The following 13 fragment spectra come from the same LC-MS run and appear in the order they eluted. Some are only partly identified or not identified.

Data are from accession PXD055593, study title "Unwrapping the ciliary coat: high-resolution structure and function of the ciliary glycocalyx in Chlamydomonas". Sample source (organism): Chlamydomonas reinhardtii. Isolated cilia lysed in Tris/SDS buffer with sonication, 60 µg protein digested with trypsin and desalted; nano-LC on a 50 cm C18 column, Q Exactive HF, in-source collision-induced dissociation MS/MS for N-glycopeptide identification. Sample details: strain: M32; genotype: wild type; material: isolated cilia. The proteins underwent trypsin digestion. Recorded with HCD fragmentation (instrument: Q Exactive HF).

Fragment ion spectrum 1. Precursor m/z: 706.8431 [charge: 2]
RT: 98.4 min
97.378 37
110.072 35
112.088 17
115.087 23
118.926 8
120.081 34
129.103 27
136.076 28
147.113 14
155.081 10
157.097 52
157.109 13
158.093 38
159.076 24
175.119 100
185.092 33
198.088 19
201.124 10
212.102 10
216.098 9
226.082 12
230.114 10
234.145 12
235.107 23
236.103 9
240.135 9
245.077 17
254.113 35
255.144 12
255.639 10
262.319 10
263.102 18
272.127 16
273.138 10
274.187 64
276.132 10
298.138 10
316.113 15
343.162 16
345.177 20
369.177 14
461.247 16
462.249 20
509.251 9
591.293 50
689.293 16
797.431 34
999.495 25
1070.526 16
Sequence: SPSAASDGAFLAYR [75%]; else another sequence or form [25%]
Identified fragments: 112.088 is Imm-R-NH3; 120.081 is Imm-F; 136.076 is Imm-Y; 157.097 is a2; 157.109 is y1-H2O; 158.093 is y1-NH3; 175.119 is y1; 185.092 is b2; 212.102 is internal SAA-H2O; 230.114 is internal SAA; 254.113 is b3-H2O; 272.127 is b3; 343.162 is b4; 797.431 is y7; 999.495 is y9; 1070.526 is y10

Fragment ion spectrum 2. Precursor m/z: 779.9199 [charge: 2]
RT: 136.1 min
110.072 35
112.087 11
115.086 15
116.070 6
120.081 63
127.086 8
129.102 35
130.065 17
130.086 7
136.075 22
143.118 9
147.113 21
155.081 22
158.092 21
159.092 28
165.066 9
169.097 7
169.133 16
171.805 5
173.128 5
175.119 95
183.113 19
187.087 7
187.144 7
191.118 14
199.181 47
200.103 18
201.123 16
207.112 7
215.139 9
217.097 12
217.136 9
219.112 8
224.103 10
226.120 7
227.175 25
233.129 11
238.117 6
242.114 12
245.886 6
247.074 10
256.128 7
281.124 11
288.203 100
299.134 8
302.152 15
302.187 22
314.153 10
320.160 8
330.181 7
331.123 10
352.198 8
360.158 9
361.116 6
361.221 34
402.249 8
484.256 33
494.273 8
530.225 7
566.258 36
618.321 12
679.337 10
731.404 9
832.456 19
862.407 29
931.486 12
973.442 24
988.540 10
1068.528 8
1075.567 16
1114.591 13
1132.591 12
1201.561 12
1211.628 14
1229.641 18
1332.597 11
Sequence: FS[-18.0106]LPGSGVTLSQDLR [80%]; else another sequence or form [20%]
Identified fragments: 112.087 is Imm-R-NH3; 120.081 is Imm-F; 158.092 is y1-NH3; 175.119 is y1; 217.097 is b2; 224.103 is internal PGS-H2O; 242.114 is internal PGS; 288.203 is y2; 299.134 is internal PGSG; 302.187 is a3; 330.181 is b3; 331.123 is internal SQD; 484.256 is b5; 618.321 is y5; 731.404 is y6; 832.456 is y7; 988.540 is y9; 1075.567 is y10; 1114.591 is y11-H2O; 1132.591 is y11; 1211.628 is y12-H2O; 1229.641 is y12

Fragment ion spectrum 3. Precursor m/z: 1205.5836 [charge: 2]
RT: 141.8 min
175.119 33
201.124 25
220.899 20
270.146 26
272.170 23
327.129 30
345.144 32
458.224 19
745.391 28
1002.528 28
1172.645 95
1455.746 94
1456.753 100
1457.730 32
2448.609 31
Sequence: STSSLMESMPADGISGIGGLGATGGR picked at isotope +1 [60%]; else another sequence or form [40%]
Identified fragments: 175.119 is y1; 201.124 is internal SL; 345.144 is b4-H2O; 458.224 is b5-H2O; 745.391 is y9; 1002.528 is y12; 1172.645 is y14; 1455.746 is y17; 1456.753 is y17 iso1

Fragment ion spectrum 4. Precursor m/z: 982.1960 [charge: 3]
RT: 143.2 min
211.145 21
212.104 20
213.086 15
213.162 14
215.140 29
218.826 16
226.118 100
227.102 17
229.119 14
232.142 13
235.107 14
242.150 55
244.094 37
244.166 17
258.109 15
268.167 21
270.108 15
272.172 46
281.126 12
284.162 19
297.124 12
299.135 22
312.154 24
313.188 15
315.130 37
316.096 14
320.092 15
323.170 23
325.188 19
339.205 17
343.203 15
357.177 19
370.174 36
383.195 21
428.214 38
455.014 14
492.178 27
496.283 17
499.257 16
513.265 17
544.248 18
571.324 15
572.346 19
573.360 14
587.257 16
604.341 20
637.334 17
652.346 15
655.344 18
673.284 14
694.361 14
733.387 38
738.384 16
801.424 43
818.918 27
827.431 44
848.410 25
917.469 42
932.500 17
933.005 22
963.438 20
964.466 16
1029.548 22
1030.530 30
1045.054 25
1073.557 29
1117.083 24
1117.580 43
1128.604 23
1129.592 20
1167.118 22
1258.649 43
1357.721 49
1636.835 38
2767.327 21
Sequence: ADAGLLAVSGPQPLPPGAVIRDDEATISGR picked at isotope +1 [90%]
Identified fragments: 226.118 is internal PGA; 232.142 is y2; 242.150 is internal AGL; 244.094 is internal DAG; 258.109 is b3; 315.130 is b4; 323.170 is internal PQP; 325.188 is internal PGAV; 339.205 is internal QPL; 357.177 is internal DAGL; 370.174 is internal SGPQ; 428.214 is b5; 604.341 is y6; 733.387 is y7; 818.918 is y16-NH3(2+); 827.431 is y16(2+); 848.410 is y8; 932.500 is y18(2+); 933.005 is y18(2+) iso1; 963.438 is y9; 1045.054 is y20(2+); 1073.557 is y21(2+); 1117.083 is y22(2+); 1117.580 is y22(2+) iso1; 1636.835 is y16-NH3

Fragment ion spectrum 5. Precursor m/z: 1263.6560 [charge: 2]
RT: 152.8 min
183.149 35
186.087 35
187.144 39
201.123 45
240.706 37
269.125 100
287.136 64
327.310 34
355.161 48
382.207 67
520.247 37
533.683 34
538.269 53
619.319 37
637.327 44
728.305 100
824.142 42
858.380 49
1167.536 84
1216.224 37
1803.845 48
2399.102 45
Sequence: GQTLLPLPPQNTVPTLQPEQSMH [60%]; else another sequence or form [40%]
Identified fragments: 186.087 is b2; 201.123 is internal TV; 269.125 is b3-H2O; 287.136 is b3; 355.161 is internal QPE; 382.207 is b4-H2O; 637.327 is internal PPQNTV; 728.305 is y6; 1167.536 is y10; 1803.845 is y16

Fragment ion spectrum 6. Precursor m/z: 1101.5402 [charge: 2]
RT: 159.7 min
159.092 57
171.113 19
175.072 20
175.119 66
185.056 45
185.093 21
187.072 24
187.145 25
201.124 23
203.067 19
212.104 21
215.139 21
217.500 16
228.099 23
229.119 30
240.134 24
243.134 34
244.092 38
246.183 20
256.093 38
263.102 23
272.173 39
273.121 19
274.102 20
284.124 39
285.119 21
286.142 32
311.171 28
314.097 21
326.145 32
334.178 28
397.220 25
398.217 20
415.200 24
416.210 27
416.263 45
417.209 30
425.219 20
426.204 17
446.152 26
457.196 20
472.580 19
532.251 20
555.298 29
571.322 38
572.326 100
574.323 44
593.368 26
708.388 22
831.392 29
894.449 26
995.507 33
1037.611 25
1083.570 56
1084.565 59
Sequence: DSADGISGAGYLVTADDFSLVK picked at isotope +1 [90%]
Identified fragments: 175.072 is a2; 185.056 is b2-H2O; 203.067 is b2; 246.183 is y2; 256.093 is b3-H2O; 274.102 is b3; 446.152 is b5; 593.368 is y5; 708.388 is y6; 894.449 is y8; 995.507 is y9

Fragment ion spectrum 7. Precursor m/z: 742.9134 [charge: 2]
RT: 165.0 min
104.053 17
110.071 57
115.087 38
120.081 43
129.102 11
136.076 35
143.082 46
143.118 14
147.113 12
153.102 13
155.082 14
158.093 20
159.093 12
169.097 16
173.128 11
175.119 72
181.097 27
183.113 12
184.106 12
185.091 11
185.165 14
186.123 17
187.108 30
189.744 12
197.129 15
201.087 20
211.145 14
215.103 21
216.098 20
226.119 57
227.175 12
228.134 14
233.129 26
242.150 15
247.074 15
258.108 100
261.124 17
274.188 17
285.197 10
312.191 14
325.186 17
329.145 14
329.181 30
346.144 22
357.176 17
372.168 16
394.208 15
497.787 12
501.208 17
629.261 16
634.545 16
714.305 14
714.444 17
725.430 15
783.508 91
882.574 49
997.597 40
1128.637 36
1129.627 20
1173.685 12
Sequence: AADVMDVPTLIIAR [99%]
Identified fragments: 104.053 is Imm-M; 115.087 is a2; 143.082 is b2; 158.093 is y1-NH3; 175.119 is y1; 258.108 is b3; 312.191 is internal PTL; 329.181 is a4; 346.144 is internal DVM; 357.176 is b4; 783.508 is y7; 882.574 is y8; 997.597 is y9; 1128.637 is y10

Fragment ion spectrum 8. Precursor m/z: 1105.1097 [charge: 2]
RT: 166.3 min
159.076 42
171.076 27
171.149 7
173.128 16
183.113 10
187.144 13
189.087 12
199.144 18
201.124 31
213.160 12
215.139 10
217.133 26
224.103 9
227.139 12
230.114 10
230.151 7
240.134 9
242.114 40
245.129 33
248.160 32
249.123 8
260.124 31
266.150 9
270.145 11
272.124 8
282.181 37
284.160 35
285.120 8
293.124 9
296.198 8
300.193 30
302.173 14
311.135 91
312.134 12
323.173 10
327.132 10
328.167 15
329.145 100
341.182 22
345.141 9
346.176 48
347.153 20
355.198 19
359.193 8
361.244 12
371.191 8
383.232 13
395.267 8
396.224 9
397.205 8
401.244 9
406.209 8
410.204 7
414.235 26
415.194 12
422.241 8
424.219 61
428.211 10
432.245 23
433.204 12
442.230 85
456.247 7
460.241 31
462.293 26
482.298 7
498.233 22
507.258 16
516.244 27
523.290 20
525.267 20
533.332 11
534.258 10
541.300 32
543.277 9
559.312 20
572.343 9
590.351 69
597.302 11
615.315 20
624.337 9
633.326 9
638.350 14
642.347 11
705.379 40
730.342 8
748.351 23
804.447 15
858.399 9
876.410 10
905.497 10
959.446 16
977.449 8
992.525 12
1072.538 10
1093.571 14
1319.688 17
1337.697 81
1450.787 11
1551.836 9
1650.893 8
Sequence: SATSIVVTLPFTSTVN[+0.9840]GATLTK [99%]
Identified fragments: 159.076 is b2; 230.114 is internal GAT; 230.151 is y2-H2O; 242.114 is b3-H2O; 248.160 is y2; 260.124 is b3; 272.124 is internal VN[+0.9840]G; 282.181 is internal SIV-H2O; 284.160 is internal TSI-H2O; 300.193 is internal SIV; 302.173 is internal TSI; 328.167 is internal PFT-H2O; 329.145 is b4-H2O; 345.141 is internal N[+0.9840]GAT; 346.176 is internal PFT; 347.153 is b4; 361.244 is y3; 432.245 is a5; 442.230 is b5-H2O; 460.241 is b5; 462.293 is y4; 533.332 is y5; 534.258 is internal PFTST; 541.300 is b6-H2O; 559.312 is b6; 572.343 is y6-H2O; 590.351 is y6; 633.326 is internal PFTSTV; 705.379 is y7; 804.447 is y8; 905.497 is y9; 992.525 is y10; 1093.571 is y11; 1319.688 is y13-H2O; 1337.697 is y13; 1450.787 is y14; 1551.836 is y15; 1650.893 is y16

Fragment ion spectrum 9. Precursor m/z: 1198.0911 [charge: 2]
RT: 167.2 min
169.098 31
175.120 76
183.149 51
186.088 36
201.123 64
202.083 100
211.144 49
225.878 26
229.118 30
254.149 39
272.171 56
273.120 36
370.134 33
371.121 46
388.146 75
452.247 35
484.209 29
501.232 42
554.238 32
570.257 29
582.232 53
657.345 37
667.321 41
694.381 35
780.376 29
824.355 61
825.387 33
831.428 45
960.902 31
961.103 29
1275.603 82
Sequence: SNADLFSIGTLPSMEHLEFGTK picked at isotope +1 [90%]
Identified fragments: 183.149 is internal LP-CO; 186.088 is internal NA; 201.123 is internal SI; 202.083 is b2; 211.144 is internal LP; 229.118 is internal DL; 273.120 is b3; 370.134 is b4-H2O; 371.121 is b4-NH3; 388.146 is b4; 452.247 is y4; 484.209 is b5-NH3; 501.232 is b5; 582.232 is internal PSMEH; 694.381 is y6; 831.428 is y7; 1275.603 is y11

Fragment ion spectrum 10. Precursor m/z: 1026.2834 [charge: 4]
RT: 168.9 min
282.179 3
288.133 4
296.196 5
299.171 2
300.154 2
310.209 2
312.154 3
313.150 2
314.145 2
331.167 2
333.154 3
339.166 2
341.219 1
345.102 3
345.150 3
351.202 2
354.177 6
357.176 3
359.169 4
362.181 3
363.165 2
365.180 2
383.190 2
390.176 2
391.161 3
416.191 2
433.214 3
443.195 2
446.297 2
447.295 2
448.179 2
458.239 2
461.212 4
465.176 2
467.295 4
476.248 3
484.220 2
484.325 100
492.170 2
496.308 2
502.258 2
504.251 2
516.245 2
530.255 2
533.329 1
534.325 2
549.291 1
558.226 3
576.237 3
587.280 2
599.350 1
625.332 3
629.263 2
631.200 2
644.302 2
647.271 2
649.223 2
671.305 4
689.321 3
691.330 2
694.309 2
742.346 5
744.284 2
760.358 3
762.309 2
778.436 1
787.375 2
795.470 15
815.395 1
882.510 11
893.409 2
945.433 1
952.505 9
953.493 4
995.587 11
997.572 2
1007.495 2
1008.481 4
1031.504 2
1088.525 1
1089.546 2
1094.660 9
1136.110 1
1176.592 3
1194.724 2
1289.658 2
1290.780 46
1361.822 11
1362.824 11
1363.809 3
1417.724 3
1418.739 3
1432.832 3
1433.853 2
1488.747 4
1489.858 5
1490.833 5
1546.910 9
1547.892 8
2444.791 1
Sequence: AQPQQPDGAPATVPLAQSLGLTQDEVAGALSHPMVHELAR picked at isotope +1 [55%]; else another sequence or form [45%]
Identified fragments: 625.332 is y5; 893.409 is b9; 952.505 is y8; 1089.546 is y9; 1176.592 is y10; 1289.658 is y11; 1417.724 is y13; 1418.739 is y13 iso1; 1488.747 is y14

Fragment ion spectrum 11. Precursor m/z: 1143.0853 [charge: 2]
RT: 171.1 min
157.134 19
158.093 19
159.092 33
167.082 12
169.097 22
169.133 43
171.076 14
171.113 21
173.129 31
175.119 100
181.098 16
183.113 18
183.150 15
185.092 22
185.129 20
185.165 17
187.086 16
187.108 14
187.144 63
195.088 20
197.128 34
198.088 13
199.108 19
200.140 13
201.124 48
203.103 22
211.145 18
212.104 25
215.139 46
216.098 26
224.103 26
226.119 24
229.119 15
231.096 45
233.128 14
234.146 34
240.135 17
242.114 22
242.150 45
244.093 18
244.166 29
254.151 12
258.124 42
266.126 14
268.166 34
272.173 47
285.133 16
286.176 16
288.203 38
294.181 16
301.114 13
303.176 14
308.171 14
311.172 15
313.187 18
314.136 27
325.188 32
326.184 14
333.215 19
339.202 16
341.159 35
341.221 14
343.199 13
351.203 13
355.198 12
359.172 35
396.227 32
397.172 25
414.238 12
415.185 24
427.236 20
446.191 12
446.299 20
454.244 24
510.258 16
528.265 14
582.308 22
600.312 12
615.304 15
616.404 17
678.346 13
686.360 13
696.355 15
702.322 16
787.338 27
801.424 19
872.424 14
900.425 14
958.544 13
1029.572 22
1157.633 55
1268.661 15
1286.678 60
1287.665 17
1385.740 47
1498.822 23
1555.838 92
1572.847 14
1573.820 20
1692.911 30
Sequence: TESQFHGLVEGAAAALTQGELR [99%]
Identified fragments: 158.093 is y1-NH3; 175.119 is y1; 203.103 is a2; 231.096 is b2; 268.166 is internal ALT-H2O; 286.176 is internal ALT; 288.203 is y2; 308.171 is internal HGL; 325.188 is internal LTQ-H2O; 343.199 is internal LTQ; 414.238 is internal ALTQ; 446.191 is b4; 686.360 is y6-NH3; 787.338 is b7; 872.424 is a8; 900.425 is b8; 958.544 is y9; 1029.572 is y10; 1157.633 is y12; 1268.661 is y13-H2O; 1286.678 is y13; 1385.740 is y14; 1498.822 is y15; 1555.838 is y16; 1692.911 is y17

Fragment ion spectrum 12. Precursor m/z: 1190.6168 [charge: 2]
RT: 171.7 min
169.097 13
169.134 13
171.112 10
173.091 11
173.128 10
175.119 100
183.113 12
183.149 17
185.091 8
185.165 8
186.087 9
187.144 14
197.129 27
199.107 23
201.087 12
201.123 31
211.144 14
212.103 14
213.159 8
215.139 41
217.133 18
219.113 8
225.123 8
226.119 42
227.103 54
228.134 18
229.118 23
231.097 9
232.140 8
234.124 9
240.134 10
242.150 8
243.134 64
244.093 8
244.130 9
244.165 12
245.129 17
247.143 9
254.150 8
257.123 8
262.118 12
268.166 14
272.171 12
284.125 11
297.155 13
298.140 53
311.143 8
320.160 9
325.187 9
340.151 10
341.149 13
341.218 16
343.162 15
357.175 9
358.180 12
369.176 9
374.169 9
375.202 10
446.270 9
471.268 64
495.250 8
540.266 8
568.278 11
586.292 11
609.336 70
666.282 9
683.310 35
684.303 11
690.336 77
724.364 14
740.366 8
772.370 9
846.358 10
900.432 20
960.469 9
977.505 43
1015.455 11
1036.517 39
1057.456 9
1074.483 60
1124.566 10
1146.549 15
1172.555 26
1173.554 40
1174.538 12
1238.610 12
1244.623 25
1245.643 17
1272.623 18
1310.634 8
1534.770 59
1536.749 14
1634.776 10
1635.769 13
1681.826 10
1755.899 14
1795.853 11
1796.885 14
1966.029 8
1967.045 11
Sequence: IEIDINFPQANFPGVDYGTLR picked at isotope +1 [90%]; else IEIDIN[+0.9840]FPQANFPGVDYGTLR [5%]
Either deamidation, or the instrument picked a heavier isotope.
Identified fragments (best match): 175.119 is y1; 215.139 is a2; 225.123 is b2-H2O; 243.134 is b2; 254.150 is internal PGV; 297.155 is internal PQA; 343.162 is internal DIN; 369.176 is internal PGVD; 375.202 is internal INF; 446.270 is y4; 609.336 is y5; 724.364 is y6; 960.469 is y9-NH3; 977.505 is y9; 1124.566 is y10; 1238.610 is y11; 1534.770 is y14; 1681.826 is y15; 1795.853 is y16

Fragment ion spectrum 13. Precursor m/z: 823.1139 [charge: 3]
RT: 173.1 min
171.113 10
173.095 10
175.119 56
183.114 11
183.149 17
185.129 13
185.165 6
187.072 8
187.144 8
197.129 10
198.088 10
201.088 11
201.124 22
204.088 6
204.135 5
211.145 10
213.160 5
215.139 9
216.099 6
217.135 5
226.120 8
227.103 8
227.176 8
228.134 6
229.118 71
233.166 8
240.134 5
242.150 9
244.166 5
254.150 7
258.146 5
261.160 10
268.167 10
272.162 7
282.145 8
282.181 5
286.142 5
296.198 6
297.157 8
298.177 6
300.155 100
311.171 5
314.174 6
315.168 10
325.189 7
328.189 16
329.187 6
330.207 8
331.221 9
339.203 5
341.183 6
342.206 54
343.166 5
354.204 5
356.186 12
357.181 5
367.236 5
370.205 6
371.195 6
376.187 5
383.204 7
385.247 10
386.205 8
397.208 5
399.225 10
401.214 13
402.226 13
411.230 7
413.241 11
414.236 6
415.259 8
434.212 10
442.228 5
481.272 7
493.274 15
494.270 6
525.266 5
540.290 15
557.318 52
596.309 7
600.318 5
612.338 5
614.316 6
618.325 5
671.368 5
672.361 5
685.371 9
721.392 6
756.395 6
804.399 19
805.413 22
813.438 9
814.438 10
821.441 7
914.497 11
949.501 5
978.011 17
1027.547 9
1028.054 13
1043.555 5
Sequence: IDALVGSAVAEVAAILAETDPERR picked at isotope +1 [90%]
Identified fragments: 175.119 is y1; 198.088 is internal GSA-H2O; 201.124 is a2; 216.099 is internal GSA; 229.118 is b2; 240.134 is internal SAV-H2O; 242.150 is internal AVA; 258.146 is internal SAV; 272.162 is a3; 282.145 is b3-H2O; 300.155 is b3; 314.174 is internal LAE; 315.168 is internal VGSA; 331.221 is y2; 371.195 is internal AVAE; 383.204 is internal PER; 385.247 is a4; 399.225 is internal DALV; 413.241 is b4; 540.290 is y4-NH3; 557.318 is y4; 600.318 is y10(2+); 671.368 is y12(2+); 949.501 is y18(2+); 978.011 is y19(2+); 1027.547 is y20(2+); 1028.054 is y20(2+) iso1